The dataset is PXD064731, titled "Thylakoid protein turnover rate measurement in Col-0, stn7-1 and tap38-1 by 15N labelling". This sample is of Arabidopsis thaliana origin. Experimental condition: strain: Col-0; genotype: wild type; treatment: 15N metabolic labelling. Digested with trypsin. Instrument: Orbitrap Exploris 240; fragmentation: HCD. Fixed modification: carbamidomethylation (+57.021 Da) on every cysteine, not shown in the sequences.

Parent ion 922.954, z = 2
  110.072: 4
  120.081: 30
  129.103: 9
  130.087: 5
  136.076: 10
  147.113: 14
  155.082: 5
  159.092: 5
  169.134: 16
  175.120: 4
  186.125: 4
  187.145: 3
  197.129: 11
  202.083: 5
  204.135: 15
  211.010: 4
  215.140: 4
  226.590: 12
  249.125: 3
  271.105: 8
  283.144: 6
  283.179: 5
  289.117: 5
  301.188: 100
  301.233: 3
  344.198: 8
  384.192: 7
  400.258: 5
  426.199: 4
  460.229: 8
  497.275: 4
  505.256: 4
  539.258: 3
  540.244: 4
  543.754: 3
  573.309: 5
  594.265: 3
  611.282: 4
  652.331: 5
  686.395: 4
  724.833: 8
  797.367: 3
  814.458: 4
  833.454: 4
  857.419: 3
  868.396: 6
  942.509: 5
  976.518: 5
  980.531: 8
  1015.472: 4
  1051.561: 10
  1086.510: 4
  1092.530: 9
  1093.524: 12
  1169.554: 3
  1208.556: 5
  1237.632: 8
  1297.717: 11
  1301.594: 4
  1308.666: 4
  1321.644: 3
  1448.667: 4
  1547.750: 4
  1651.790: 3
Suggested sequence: ITFYLDPEVDFTQEK
Reliability: very likely, 90%
Monoisotopic mass: 1843.8880 Da; Intensity explained: 26%; Cleavages seen: 5 of 14; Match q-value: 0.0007; Neutral mass: 1843.893 Da; Stretches of unproven order: I1-T2, F3-D6, P7-D10, T12-E14
Fragment ions: 120.081 = immonium F, 129.103 = y1-H2O, 130.087 = y1-NH3, 136.076 = immonium Y, 147.113 = y1, 187.145 = a2, 197.129 = b2-H2O, 215.140 = b2, 344.198 = b3-H2O, 505.256 = y4, 652.331 = y5, 857.419 = y14-H2O++, 1092.530 = y9, 1093.524 = y9 13C